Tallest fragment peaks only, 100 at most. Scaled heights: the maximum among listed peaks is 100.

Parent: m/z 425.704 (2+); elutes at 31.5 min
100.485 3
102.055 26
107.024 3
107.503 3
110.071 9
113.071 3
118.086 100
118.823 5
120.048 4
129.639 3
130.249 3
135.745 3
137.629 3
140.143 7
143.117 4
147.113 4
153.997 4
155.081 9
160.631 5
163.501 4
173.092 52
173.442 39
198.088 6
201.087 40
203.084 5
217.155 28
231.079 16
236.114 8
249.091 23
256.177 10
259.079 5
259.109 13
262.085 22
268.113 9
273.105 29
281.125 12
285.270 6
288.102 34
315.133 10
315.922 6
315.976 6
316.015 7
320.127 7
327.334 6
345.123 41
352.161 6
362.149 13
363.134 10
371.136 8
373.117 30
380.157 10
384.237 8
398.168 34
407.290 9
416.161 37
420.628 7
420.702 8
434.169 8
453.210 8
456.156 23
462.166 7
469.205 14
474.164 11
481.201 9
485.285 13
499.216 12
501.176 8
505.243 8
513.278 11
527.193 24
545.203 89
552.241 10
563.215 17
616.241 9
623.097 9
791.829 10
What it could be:
1. AEGGM(ox)TAVV 99%
Modified residues: oxidation on M5; Molecular formula: C34H59N9O14S; Backbone bonds with an ion: 6 of 8; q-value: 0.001; Organism: Homo sapiens
Assignments:
mz,ion
118.086,y1
217.155,y2
201.087,b2
315.133,b4
462.166,b5
563.215,b6
398.168,b5-CH4SO
499.216,b6-CH4SO
545.203,b6-H2O
616.241,b7-H2O
173.092,a2
434.169,a5
262.085,internal GGM(ox)
320.127,internal M(ox)TA
363.134,internal GGM(ox)T
102.055,immonium E

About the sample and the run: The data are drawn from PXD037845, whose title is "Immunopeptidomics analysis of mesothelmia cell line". Origin (species): Homo sapiens. Data were acquired on peptides that had not been treated with a protease. The peptides were measured on Orbitrap Fusion.